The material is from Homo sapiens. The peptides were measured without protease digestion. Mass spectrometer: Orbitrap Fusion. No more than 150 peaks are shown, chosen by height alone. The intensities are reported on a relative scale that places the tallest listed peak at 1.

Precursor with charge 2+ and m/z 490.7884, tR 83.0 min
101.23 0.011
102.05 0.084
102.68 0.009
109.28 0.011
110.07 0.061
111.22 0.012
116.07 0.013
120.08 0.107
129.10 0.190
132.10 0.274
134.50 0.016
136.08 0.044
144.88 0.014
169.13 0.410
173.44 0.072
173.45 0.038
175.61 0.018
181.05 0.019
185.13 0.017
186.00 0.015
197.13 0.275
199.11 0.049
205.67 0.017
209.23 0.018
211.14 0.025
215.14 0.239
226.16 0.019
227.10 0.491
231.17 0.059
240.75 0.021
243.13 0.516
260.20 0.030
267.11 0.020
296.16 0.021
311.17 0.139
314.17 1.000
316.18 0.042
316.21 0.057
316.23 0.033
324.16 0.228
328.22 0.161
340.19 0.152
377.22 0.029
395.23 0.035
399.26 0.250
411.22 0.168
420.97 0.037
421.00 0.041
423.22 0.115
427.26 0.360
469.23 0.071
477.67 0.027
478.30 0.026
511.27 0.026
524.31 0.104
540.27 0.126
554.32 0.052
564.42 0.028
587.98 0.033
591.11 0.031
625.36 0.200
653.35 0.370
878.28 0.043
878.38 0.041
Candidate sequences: {"LEALPEPVI": 0.99}
Share of listed intensity explained: 77%
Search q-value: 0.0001
Protein match: Inositol polyphosphate 5-phosphatase OCRL (OCRL, Q01968)
Location: 795-803
Organism: Homo sapiens
Measured neutral mass: 979.562 Da
Peak labels:
102.05  imm E
132.10  y1
169.13  int PV-CO
185.13  int AL
197.13  int PV
199.11  int PE-CO
211.14  int LP
215.14  a2
227.10  int PE
231.17  y2
243.13  b2
296.16  b3-H2O
314.17  b3
324.16  int PEP
328.22  y3
340.19  int LPE
399.26  a4
411.22  int EALP
423.22  int PEPV
427.26  b4
524.31  b5
554.32  y5
625.36  a6
653.35  b6